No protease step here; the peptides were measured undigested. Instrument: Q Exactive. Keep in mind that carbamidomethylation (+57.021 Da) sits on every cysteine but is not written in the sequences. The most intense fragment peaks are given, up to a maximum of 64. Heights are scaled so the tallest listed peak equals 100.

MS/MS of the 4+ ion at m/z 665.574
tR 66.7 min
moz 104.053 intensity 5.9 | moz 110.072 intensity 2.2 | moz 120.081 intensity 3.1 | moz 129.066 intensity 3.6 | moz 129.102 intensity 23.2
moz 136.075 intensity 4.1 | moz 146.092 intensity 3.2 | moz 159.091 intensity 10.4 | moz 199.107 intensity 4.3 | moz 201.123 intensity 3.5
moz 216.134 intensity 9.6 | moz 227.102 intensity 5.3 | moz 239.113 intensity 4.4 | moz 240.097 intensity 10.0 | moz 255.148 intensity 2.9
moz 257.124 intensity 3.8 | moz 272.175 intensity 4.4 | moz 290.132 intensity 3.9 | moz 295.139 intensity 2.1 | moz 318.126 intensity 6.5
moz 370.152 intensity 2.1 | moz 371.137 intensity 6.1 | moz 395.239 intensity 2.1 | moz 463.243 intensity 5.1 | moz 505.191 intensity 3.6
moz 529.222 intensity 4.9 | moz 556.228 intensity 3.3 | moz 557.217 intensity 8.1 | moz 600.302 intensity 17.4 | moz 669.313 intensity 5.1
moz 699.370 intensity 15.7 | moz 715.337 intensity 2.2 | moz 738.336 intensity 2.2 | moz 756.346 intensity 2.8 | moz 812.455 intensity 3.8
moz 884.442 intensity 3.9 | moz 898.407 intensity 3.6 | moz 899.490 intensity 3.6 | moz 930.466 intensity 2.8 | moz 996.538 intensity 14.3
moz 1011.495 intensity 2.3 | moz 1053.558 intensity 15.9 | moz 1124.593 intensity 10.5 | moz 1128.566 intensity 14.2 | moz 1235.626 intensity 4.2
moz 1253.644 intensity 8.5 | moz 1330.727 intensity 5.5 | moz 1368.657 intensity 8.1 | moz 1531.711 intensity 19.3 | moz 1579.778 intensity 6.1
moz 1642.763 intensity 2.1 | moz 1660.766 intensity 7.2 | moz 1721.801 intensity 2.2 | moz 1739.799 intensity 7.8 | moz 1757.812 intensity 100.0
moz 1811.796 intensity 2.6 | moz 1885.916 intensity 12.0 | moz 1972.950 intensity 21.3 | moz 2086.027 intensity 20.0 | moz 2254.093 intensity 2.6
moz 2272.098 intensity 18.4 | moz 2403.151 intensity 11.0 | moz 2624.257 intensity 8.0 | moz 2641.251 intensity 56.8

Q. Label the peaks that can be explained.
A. y3 = 463.243, y4 = 600.302, y5 = 699.370, y6 = 812.455, y7 = 899.490, y8 = 996.538, y9 = 1053.558, y10 = 1124.593, y11 = 1253.644, y12 = 1368.657, y13 = 1531.711, y14 = 1660.766, y15 = 1757.812, y16 = 1885.916, y17 = 1972.950, y18 = 2086.027, y19 = 2272.098, y20 = 2403.151, b2 = 257.124, y11-H2O = 1235.626, y14-H2O = 1642.763, y15-H2O = 1739.799, y19-H2O = 2254.093, b2-H2O = 239.113, b2-NH3 = 240.097, b3-H2O = 370.152, b3-NH3 = 371.137, b4-H2O = 556.228, b4-NH3 = 557.217, b5-H2O = 669.313, b6-H2O = 756.346, b7-H2O = 884.442, internal AG = 129.066, internal PE-CO = 199.107, internal IS = 201.123, internal SK = 216.134, internal PE = 227.102, internal MW-CO = 290.132, internal MW = 318.126, internal PEYD = 505.191, immonium M = 104.053, immonium H = 110.072, immonium Y = 136.075, immonium W = 159.091

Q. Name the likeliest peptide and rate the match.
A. QQMWISKPEYDEAGPSIVHRKC
Assignment confidence: 0.99

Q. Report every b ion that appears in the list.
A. b2.

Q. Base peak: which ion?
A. mz=1757.812; ion=y15; description=the last 15 residues (PEYDEAGPSIVHRKC), charge 1+

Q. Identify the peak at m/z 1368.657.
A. The m/z 1368.657 peak is y12, meaning the last 12 residues (DEAGPSIVHRKC), charge 1+.